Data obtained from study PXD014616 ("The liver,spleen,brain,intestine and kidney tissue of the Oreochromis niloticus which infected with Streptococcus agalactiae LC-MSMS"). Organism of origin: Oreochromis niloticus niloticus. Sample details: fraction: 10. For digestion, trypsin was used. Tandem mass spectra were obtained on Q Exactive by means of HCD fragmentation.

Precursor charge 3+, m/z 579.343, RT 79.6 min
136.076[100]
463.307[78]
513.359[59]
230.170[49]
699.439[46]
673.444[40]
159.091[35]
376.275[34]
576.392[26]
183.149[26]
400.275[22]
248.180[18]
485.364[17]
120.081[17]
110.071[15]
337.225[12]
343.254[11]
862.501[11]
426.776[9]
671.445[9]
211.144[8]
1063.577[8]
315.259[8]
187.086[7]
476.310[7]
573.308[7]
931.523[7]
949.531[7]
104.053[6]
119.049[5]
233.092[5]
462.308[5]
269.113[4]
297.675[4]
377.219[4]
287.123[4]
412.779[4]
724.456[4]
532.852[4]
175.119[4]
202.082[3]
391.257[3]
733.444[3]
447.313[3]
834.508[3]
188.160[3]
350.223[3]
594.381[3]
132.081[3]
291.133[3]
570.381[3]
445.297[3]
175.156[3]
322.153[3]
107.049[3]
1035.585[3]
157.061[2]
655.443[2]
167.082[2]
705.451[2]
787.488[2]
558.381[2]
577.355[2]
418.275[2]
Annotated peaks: 136.076 (Imm-Y) | 159.091 (Imm-W) | 183.149 (PL-CO internal) | 202.082 (SN internal) | 211.144 (PL internal) | 230.170 (cleaved tag) | 315.259 (a1) | 337.225 (y4++) | 343.254 (b1) | 376.275 (y1) | 400.275 (b2) | 445.297 (y2-H2O) | 463.307 (y2) | 485.364 (a3) | 513.359 (b3) | 558.381 (y3-H2O) | 576.392 (y3) | 671.445 (a4) | 673.444 (y4) | 699.439 (b4) | 787.488 (y5) | 834.508 (a5) | 862.501 (b5) | 931.523 (b6-H2O) | 949.531 (b6) | 1035.585 (a7) | 1063.577 (b7)
Top candidate: [+229.1629]-IGIWYSNPLSK[+229.1629]
Match confidence: very strong, 99%
Mods: a TMT 6/10/11-plex tag on the N-terminus and a TMT 6/10/11-plex tag on K11
Calculated mass: 1735.0074 Da
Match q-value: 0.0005
Termini: one end was not made by the enzyme